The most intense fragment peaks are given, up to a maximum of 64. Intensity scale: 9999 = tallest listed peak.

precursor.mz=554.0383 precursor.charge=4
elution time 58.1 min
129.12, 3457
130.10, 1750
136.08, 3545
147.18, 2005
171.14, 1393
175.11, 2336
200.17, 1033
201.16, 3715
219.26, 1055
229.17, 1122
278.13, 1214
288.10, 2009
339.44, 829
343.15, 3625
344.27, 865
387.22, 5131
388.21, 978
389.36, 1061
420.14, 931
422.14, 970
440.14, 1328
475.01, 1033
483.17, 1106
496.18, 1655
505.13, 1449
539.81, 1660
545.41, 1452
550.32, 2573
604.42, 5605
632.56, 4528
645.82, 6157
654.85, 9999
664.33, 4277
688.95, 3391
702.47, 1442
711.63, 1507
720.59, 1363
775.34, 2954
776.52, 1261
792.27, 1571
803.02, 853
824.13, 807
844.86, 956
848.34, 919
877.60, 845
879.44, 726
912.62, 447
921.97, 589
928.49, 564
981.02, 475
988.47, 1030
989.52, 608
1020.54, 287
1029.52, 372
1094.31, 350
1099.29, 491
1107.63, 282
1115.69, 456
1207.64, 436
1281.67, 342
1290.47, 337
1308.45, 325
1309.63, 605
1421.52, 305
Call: IGEHEGARDLETLQNYVLR [confident, 99%]
Modified residues: none
Monoisotopic mass: 2212.1236 Da
Bonds covered: 12 of 18
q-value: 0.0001
Observed mass: 2212.124 Da
Annotation: imm(Y) at 136.08 | b2 at 171.14 | y1 at 175.11 | b4^2 at 219.26 | y2 at 288.10 | y3 at 387.22 | y3 isotope at 388.21 | b9^2 at 483.17 | b10^2 at 539.81 | y4 at 550.32 | b11^2 at 604.42 | b12-18^2 at 645.82 | b12^2 at 654.85 | y5 at 664.33 | b13-18^2 at 702.47 | b13^2 at 711.63 | b14^2 or y6-17 at 775.34 | y6 at 792.27 | y8-18 at 988.47 | b11 at 1207.64 | b12-18 at 1290.47 | b12 at 1308.45 | b13 at 1421.52

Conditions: Taxon: Xenopus laevis. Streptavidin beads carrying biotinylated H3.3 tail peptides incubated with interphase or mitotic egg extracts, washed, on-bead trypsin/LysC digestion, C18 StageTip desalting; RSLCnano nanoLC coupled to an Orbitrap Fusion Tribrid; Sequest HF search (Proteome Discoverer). Sample conditions: material: egg extract; extract: biotinylated H3.3 N-terminal tail peptide pull-down, streptavidin beads. Protease used: trypsin. The fragments were produced by HCD. Fragment m/z values are accurate only to about 0.5.